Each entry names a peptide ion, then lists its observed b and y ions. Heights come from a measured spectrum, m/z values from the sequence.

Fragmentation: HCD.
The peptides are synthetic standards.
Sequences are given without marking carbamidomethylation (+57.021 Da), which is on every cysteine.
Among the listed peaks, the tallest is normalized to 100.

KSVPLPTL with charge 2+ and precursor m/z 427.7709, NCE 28
(132.102 27.1) "y1";
(216.134 2.2) "b2";
(233.150 18.9) "y2";
(263.173 0.6) "b5^2";
(311.700 7.3) "b6^2";
(315.203 18.2) "b3";
(330.202 68.2) "y3";
(362.224 6.2) "b7^2";
(412.255 7.5) "b4";
(443.286 2.9) "y4";
(525.340 100.0) "b5";
(540.339 7.7) "y5";
(622.392 4.8) "b6";
(639.408 0.6) "y6";
(723.440 23.5) "b7"

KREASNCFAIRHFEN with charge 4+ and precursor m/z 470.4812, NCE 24
(133.061 41.7) "y1";
(243.145 0.7) "b4^2";
(262.103 3.6) "y2";
(286.661 1.2) "b5^2";
(343.683 3.4) "b6^2";
(408.212 1.3) "y6^2";
(409.172 3.6) "y3";
(423.698 5.7) "b7^2";
(436.536 1.2) "y10^3";
(443.730 3.9) "y7^2";
(445.231 4.5) "b11^3";
(490.918 24.7) "b12^3";
(497.232 4.2) "b8^2";
(517.264 5.9) "y8^2";
(532.751 4.1) "b9^2";
(539.940 12.0) "b13^3";
(546.231 1.2) "y4";
(582.955 100.0) "b14^3";
(584.274 3.5) "y14^3";
(589.293 4.0) "b10^2";
(597.280 10.8) "y9^2";
(654.301 6.2) "y10^2";
(667.343 3.3) "b11^2";
(697.817 2.1) "y11^2";
(702.332 2.1) "y5";
(735.873 14.6) "b12^2";
(815.416 1.8) "y6";
(886.453 1.1) "y7"

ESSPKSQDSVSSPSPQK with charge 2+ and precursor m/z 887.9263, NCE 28
(147.113 3.2) "y1";
(372.224 32.9) "y3";
(556.309 29.0) "y5";
(616.294 3.9) "b6";
(643.341 12.2) "y6";
(730.373 26.5) "y7";
(736.373 100.0) "y14^2";
(744.352 5.1) "b7";
(779.889 38.7) "y15^2";
(823.405 25.8) "y16^2";
(829.441 5.0) "y8";
(859.379 19.3) "b8";
(916.473 30.0) "y9";
(1031.500 14.9) "y10";
(1045.480 3.8) "b10";
(1159.559 5.9) "y11";
(1219.544 10.9) "b12";
(1246.591 31.6) "y12";
(1403.629 5.3) "b14"

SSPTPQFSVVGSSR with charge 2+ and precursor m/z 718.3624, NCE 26
(175.071 2.2) "b2";
(175.119 0.4) "y1";
(262.151 0.5) "y2";
(272.124 1.6) "b3";
(349.183 1.1) "y3";
(373.172 11.1) "b4";
(406.204 8.0) "y4";
(505.273 6.2) "y5";
(532.280 100.0) "y10^2";
(582.804 4.6) "y11^2";
(598.283 0.5) "b6";
(604.341 3.6) "y6";
(631.330 77.2) "y12^2";
(674.846 5.9) "y13^2";
(691.373 12.4) "y7";
(745.352 1.4) "b7";
(832.384 0.4) "b8";
(838.442 14.5) "y8";
(931.452 0.6) "b9";
(966.500 4.6) "y9";
(1030.520 0.6) "b10";
(1063.553 65.2) "y10";
(1164.601 5.6) "y11";
(1174.574 3.0) "b12";
(1261.654 4.4) "y12"

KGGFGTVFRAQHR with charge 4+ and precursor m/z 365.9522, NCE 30
(156.593 0.4) "y2^2";
(175.119 17.1) "y1";
(186.124 0.7) "b2";
(243.145 2.6) "b3";
(256.140 0.4) "y4^2";
(272.153 1.4) "y6^3";
(305.175 2.0) "y7^3";
(312.178 2.7) "y2";
(334.191 5.3) "y5^2";
(390.214 8.4) "b4";
(407.725 100.0) "y6^2";
(440.236 1.9) "y3";
(447.235 8.3) "b5";
(457.259 54.4) "y7^2";
(507.783 11.9) "y8^2";
(511.274 5.6) "y4";
(511.283 5.6) "b10^2";
(536.294 10.3) "y9^2";
(548.283 7.6) "b6";
(609.828 0.5) "y10^2"

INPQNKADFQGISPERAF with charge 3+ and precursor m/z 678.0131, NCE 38
(166.086 9.7) "y1";
(228.134 27.6) "b2";
(237.123 2.5) "y2";
(310.164 19.9) "y5^2";
(325.187 1.7) "b3";
(353.680 3.9) "y6^2";
(393.224 19.3) "y3";
(410.222 3.3) "y7^2";
(522.267 12.6) "y4";
(619.320 69.4) "y5";
(706.352 100.0) "y6";
(707.360 26.9) "b13^2";
(790.397 2.1) "y14^2";
(819.436 16.3) "y7";
(876.457 67.9) "y8";
(881.448 2.0) "b8";
(902.952 4.7) "y16^2";
(1004.516 14.3) "y9";
(1151.584 19.4) "y10";
(1266.611 15.7) "y11";
(1337.648 18.6) "y12";
(1465.743 4.4) "y13";
(1579.786 7.5) "y14"

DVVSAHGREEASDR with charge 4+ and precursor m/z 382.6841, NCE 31
(175.119 43.6) "y1";
(215.103 10.3) "b2";
(352.832 50.6) "y9^3";
(376.511 12.5) "y10^3";
(377.178 3.8) "y3";
(405.522 41.2) "y11^3";
(438.545 5.1) "y12^3";
(448.215 3.6) "y4";
(460.215 52.3) "y8^2";
(528.745 41.2) "y9^2";
(564.263 39.8) "y10^2";
(607.779 100.0) "y11^2"

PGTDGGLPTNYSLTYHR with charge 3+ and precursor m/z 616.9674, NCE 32
(155.081 18.5) "b2";
(175.119 31.4) "y1";
(238.124 8.2) "y3^2";
(256.129 15.0) "b3";
(288.648 7.0) "y4^2";
(312.178 20.0) "y2";
(345.190 6.1) "y5^2";
(371.156 37.8) "b4";
(388.706 7.6) "y6^2";
(428.178 3.8) "b5";
(470.238 4.1) "y7^2";
(475.241 34.8) "y3";
(485.199 15.0) "b6";
(527.259 4.0) "y8^2";
(576.289 83.8) "y4";
(598.283 73.5) "b7";
(626.309 31.0) "y10^2";
(689.373 67.6) "y5";
(695.336 2.9) "b8";
(739.873 2.3) "y13^2";
(776.405 100.0) "y6";
(796.384 10.4) "b9";
(797.386 5.8) "y14^2";
(876.421 4.5) "y16^2";
(910.427 24.8) "b10";
(939.468 40.3) "y7";
(1053.511 29.2) "y8";
(1073.490 2.9) "b11";
(1154.559 14.6) "y9";
(1160.522 2.3) "b12";
(1251.612 21.5) "y10"